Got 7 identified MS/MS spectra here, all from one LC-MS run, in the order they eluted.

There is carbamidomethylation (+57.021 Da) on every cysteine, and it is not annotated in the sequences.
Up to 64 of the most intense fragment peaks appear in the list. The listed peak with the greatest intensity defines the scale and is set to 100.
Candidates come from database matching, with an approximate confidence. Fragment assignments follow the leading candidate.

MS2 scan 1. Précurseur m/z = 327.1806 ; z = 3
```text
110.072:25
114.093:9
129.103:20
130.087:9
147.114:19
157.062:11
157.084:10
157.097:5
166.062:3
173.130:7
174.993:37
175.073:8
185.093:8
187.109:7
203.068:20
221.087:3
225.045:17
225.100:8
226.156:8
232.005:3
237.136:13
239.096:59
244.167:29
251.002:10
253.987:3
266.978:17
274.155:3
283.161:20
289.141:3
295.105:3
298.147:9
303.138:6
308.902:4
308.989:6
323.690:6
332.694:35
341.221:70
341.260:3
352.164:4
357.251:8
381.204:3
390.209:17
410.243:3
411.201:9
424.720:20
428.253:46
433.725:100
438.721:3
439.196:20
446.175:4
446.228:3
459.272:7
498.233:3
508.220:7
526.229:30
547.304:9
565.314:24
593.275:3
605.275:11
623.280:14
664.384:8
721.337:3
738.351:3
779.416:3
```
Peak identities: 147.114 is y1 +K, 244.167 is y2 +P, 341.221 is y3 +P, 428.253 is y4 +S, 565.314 is y5 +H, 283.161 is y5^2, 664.384 is y6 +V, 332.694 is y6^2, 779.416 is y7 +D, 390.209 is y7^2, 433.725 is y8^2 +S, 129.103 is y1-H2O, 130.087 is y1-NH3, 226.156 is y2-H2O, 410.243 is y4-H2O, 547.304 is y5-H2O, 274.155 is y5-H2O^2, 323.690 is y6-H2O^2, 381.204 is y7-H2O^2, 424.720 is y8-H2O^2, 173.130 is a2, 157.097 is int SP-CO, 175.073 is int SD-CO, 185.093 is int SP, 203.068 is int SD, 225.100 is int HS, 237.136 is int VH, 352.164 is int DVH, 439.196 is int SDVH, 110.072 is imm H
ID: LSDVHSPPK, very strong, 99%
Mods: none
Protein's organism: Homo sapiens

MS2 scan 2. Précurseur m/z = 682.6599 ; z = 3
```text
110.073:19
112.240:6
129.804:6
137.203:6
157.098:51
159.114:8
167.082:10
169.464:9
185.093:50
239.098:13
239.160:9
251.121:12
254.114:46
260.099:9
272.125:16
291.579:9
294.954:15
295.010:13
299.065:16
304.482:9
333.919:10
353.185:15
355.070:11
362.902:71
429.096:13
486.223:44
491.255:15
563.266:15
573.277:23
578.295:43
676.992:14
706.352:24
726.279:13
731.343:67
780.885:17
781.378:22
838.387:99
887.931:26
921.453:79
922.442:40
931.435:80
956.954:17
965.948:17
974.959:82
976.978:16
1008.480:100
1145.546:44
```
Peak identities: 491.255 is y5, 578.295 is y6 +S, 706.352 is y7 +Q, 921.453 is y10 +SGA, 1008.480 is y11 +S, 1145.546 is y12 +H, 573.277 is y12^2, 731.343 is y15^2 +TSQ, 780.885 is y16^2 +V, 838.387 is y17^2 +D, 887.931 is y18^2 +V, 931.435 is y19^2 +S, 974.959 is y20^2 +S, 185.093 is b2 +PS, 272.125 is b3 +S, 486.223 is b5 +VD, 563.266 is b11^2, 922.442 is y19-H2O^2, 965.948 is y20-H2O^2, 167.082 is b2-H2O, 254.114 is b3-H2O, 353.185 is b4-H2O, 157.098 is a2, 676.992 is precursor-NH3^3, 110.073 is imm H
ID: PSSVDVTSQHSSGAQSAASSR, very strong, 99%
Mods: none
Protein's organism: Homo sapiens

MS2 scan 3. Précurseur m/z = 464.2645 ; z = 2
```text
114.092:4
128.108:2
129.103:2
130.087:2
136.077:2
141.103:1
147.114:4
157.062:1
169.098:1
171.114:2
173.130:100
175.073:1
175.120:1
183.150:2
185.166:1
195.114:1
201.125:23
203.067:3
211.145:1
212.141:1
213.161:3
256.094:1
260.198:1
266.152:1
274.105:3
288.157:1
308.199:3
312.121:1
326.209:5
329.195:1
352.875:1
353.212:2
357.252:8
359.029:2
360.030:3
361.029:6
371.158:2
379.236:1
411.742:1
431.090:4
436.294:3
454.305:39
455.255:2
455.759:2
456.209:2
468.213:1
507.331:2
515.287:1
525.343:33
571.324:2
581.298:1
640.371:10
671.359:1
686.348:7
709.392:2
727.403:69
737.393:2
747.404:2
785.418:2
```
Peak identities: 147.114 is y1 +K, 260.198 is y2 +L, 357.252 is y3 +P, 454.305 is y4 +P, 525.343 is y5 +A, 640.371 is y6 +D, 727.403 is y7 +S, 201.125 is b2 +SL, 288.157 is b3 +S, 129.103 is y1-H2O, 130.087 is y1-NH3, 436.294 is y4-H2O, 709.392 is y7-H2O, 411.742 is y8-H2O^2, 456.209 is b5-H2O, 173.130 is a2, 455.255 is precursor-H2O^2, 141.103 is int AP-CO, 169.098 is int AP, 175.073 is int SD-CO, 183.150 is int PL-CO, 195.114 is int PP, 203.067 is int SD, 211.145 is int PL, 256.094 is int SDA-H2O, 266.152 is int APP, 274.105 is int SDA, 308.199 is int PPL, 371.158 is int SDAP, 379.236 is int APPL, 455.759 is precursor-H2O^2 iso1
ID: SLSDAPPLK, very strong, 99%
Mods: none
Protein's organism: Homo sapiens

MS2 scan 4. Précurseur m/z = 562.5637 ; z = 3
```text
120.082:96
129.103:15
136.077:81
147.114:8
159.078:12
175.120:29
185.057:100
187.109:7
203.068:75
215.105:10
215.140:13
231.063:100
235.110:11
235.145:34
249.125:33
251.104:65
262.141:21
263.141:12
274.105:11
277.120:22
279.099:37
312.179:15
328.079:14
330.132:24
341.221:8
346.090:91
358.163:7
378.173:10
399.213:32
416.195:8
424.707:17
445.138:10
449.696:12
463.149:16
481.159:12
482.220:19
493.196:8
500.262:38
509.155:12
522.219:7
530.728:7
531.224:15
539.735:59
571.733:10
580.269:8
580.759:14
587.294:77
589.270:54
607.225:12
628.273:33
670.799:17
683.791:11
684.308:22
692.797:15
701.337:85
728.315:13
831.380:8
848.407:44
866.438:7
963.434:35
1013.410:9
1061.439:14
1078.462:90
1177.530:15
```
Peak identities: 175.120 is y1 +R, 312.179 is y2 +H, 399.213 is y3 +S, 500.262 is y4 +T, 587.294 is y5 +S, 701.337 is y6 +N, 848.407 is y7 +F, 424.707 is y7^2, 963.434 is y8 +D, 482.220 is y8^2, 1078.462 is y9 +D, 539.735 is y9^2, 1177.530 is y10 +V, 589.270 is y10^2, 670.799 is y11^2 +Y, 728.315 is y12^2 +D, 231.063 is b2 +DD, 346.090 is b3 +D, 509.155 is b4 +Y, 684.308 is y6-NH3, 831.380 is y7-NH3, 416.195 is y7-NH3^2, 1061.439 is y9-NH3, 530.728 is y9-H2O^2, 531.224 is y9-NH3^2, 580.269 is y10-H2O^2, 580.759 is y10-NH3^2, 328.079 is b3-H2O, 203.068 is a2, 481.159 is a4, 187.109 is int VD-CO, 215.105 is int VD, 235.145 is int YV-CO, 251.104 is int DY-CO, 263.141 is int YV, 279.099 is int DY, 330.132 is int VDD, 493.196 is int DDYV, 120.082 is imm F, 136.077 is imm Y
ID: DDDYVDDFNSTSHR, very strong, 99%
Mods: none
Protein's organism: Homo sapiens

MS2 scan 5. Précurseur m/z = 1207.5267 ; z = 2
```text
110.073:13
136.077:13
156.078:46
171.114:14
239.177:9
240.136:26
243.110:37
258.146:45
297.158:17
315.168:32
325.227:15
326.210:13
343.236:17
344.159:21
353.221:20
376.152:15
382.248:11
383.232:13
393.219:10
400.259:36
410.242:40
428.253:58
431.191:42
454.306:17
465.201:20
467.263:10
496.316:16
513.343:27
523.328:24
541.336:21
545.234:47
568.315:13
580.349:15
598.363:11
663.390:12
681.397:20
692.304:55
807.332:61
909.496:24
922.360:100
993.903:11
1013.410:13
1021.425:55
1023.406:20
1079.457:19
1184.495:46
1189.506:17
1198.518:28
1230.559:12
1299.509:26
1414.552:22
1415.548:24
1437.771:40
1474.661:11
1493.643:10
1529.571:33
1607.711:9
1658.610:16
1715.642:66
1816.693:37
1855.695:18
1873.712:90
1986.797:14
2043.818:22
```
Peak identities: 156.078 is y1 +H, 243.110 is y2 +S, 344.159 is y3 +T, 431.191 is y4 +S, 545.234 is y5 +N, 692.304 is y6 +F, 807.332 is y7 +D, 922.360 is y8 +D, 1021.425 is y9 +V, 1184.495 is y10 +Y, 1299.509 is y11 +D, 1414.552 is y12 +D, 1529.571 is y13 +D, 1658.610 is y14 +E, 1715.642 is y15 +G, 1816.693 is y16 +T, 1873.712 is y17 +G, 1986.797 is y18 +L, 993.903 is y18^2, 2043.818 is y19 +G, 171.114 is b2 +IG, 258.146 is b3 +S, 428.253 is b5 +LG, 541.336 is b6 +L, 598.363 is b7 +G, 1230.559 is b13, 1607.711 is b16 +YVD, 1855.695 is y17-H2O, 1013.410 is y19-H2O^2, 240.136 is b3-H2O, 353.221 is b4-H2O, 410.242 is b5-H2O, 523.328 is b6-H2O, 580.349 is b7-H2O, 681.397 is b8-H2O, 400.259 is a5, 513.343 is a6, 1198.518 is precursor-H2O^2, 315.168 is int GSLG, 110.073 is imm H, 136.077 is imm Y, 1415.548 is y12 iso1
ID: IGSLGLGTGEDDDYVDDFNSTSH, very strong, 99%
Mods: none
Protein's organism: Homo sapiens

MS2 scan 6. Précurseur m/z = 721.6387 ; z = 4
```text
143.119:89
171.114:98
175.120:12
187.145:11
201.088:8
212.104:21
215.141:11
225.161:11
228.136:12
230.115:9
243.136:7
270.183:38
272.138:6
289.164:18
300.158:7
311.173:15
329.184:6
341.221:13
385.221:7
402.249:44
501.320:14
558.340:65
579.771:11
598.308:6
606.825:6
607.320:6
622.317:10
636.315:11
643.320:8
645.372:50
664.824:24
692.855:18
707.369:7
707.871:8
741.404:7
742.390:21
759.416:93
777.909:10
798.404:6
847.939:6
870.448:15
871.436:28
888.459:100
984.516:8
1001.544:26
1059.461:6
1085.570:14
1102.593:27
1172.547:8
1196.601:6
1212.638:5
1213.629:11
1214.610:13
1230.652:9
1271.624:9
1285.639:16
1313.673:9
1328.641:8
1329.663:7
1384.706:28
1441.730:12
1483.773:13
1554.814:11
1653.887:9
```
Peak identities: 175.120 is y1 +R, 289.164 is y2 +N, 402.249 is y3 +L, 501.320 is y4 +V, 558.340 is y5 +G, 645.372 is y6 +S, 759.416 is y7 +N, 888.459 is y8 +E, 1001.544 is y9 +L, 1102.593 is y10 +T, 1230.652 is y11 +Q, 171.114 is b2 +AV, 270.183 is b3 +V, 341.221 is b4 +A, 1328.641 is b12, 664.824 is b12^2, 1441.730 is b13 +L, 1554.814 is b14 +L, 777.909 is b14^2, 1653.887 is b15 +V, 272.138 is y2-NH3, 385.221 is y3-NH3, 741.404 is y7-H2O, 742.390 is y7-NH3, 870.448 is y8-H2O, 871.436 is y8-NH3, 984.516 is y9-NH3, 1085.570 is y10-NH3, 1212.638 is y11-H2O, 606.825 is y11-H2O^2, 607.320 is y11-NH3^2, 598.308 is b11-H2O^2, 143.119 is a2, 187.145 is int TL-CO, 201.088 is int AE, 212.104 is int QT-H2O, 215.141 is int TL, 228.136 is int VQ, 230.115 is int QT, 243.136 is int EL, 300.158 is int VAE, 311.173 is int VQT-H2O, 329.184 is int VQT
ID: AVVAEEDTELRDLLVQTLENSGVLNR, very strong, 99%
Mods: none
Protein's organism: Homo sapiens

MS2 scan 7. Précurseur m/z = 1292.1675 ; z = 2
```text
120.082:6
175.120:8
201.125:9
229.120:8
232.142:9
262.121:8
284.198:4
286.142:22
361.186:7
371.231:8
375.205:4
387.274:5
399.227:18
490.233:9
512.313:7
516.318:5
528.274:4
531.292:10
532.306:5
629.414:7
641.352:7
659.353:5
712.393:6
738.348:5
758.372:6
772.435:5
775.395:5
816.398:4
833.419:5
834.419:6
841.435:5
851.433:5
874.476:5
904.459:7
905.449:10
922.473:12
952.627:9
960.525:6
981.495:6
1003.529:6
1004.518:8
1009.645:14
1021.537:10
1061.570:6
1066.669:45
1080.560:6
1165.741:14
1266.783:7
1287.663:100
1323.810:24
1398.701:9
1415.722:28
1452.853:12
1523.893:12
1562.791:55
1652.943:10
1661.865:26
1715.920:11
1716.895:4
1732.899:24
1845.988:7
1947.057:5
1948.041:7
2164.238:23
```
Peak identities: 175.120 is y1 +R, 232.142 is y2 +G, 361.186 is y3 +E, 531.292 is y5 +GL, 659.353 is y6 +Q, 772.435 is y7 +L, 960.525 is y9 +ST, 1061.570 is y10 +T, 1287.663 is y12 +PE, 1415.722 is y13 +Q, 1562.791 is y14 +F, 1661.865 is y15 +V, 1732.899 is y16 +A, 1845.988 is y17 +L, 262.121 is b2 +FN, 375.205 is b3 +L, 490.233 is b4 +D, 738.348 is b6 +FT, 851.433 is b7 +L, 922.473 is b8 +A, 1021.537 is b9 +V, 1398.701 is y13-NH3, 833.419 is b7-H2O, 904.459 is b8-H2O, 905.449 is b8-NH3, 1003.529 is b9-H2O, 1004.518 is b9-NH3, 201.125 is int LD-CO, 229.120 is int LD, 284.198 is int LAV, 120.082 is imm F
ID: FNLDFTLAVFQPETSTLQGLEGR, very strong, 99%
Mods: none
Protein's organism: Homo sapiens

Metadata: Organism: Homo sapiens. Fragmentation = HCD.